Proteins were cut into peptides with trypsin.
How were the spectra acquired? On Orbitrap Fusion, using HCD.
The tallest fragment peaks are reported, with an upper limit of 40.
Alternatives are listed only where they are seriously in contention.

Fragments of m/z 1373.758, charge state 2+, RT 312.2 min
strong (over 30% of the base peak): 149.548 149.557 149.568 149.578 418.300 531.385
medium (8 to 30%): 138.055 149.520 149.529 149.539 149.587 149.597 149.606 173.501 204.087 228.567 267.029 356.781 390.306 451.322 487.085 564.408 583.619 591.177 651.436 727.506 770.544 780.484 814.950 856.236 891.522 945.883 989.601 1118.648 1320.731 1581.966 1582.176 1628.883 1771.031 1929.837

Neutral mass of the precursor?
Take the m/z, subtract 1.00728, multiply what remains by 2, and you get 2745.501 Da.

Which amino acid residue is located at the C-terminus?
Residue: lysine (K).

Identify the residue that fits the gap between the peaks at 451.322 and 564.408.
The observed gap, 113.086, agrees with the residue mass of leucine or isoleucine (L/I), 113.084.

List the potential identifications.
(+304.21)-ILPVFDEPPNPTNVEESLK(+304.21)
Chance of being right: 99%

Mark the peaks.
b1+ at 418.300 | b2+ at 531.385 | y1+ at 451.322 | y3+ at 651.436 | y12++ at 814.950 | y9+ at 1320.731 | y12+ at 1628.883 | b4+ at 727.506 | a1+ at 390.306 | b6+ at 989.601 | b7+ at 1118.648 | y2+ at 564.408 | y4+ at 780.484 | y5-H2O+ at 891.522

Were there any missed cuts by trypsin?
It has none.

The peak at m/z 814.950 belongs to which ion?
The ion y12++ accounts for m/z 814.950: the last 12 residues (PPNPTNVEESLK), charge 2+.